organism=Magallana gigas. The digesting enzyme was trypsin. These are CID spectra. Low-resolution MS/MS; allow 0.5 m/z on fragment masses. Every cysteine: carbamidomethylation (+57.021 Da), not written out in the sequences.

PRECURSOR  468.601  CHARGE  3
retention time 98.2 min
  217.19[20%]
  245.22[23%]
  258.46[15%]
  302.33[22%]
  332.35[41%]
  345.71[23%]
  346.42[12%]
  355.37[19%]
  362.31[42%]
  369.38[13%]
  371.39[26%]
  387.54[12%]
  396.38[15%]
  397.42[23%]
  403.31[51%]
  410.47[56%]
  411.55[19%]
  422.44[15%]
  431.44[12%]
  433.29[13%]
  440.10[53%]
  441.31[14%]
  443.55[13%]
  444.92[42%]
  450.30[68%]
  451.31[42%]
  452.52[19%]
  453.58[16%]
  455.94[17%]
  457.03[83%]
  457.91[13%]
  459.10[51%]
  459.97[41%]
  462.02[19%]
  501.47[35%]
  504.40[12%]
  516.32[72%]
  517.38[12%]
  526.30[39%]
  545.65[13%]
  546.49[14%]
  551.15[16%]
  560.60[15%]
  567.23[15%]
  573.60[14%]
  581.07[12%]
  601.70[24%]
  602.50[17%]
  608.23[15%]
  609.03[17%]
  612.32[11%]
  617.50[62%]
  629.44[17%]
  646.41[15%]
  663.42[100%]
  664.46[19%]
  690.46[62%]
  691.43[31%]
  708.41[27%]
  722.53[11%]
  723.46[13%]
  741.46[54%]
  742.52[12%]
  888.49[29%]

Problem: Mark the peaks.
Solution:
mz,ion
403.31,y(3)
516.32,y(4)
663.42,y(5)
332.35,y(5)++
396.38,y(6)++
440.10,y(7)++
504.40,y(8)++
617.50,y(10)++
526.30,b(5)
741.46,b(7)
371.39,b(7)++
888.49,b(8)
444.92,b(8)++
501.47,b(9)++
629.44,b(11)++
646.41,y(5)-NH3
723.46,b(7)-H2O
362.31,b(7)-H2O++
517.38,y(4) isotope
664.46,y(5) isotope
742.52,b(7) isotope

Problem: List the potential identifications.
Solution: VALLESQFLQQK
Conf.: 0.99
Also possible: -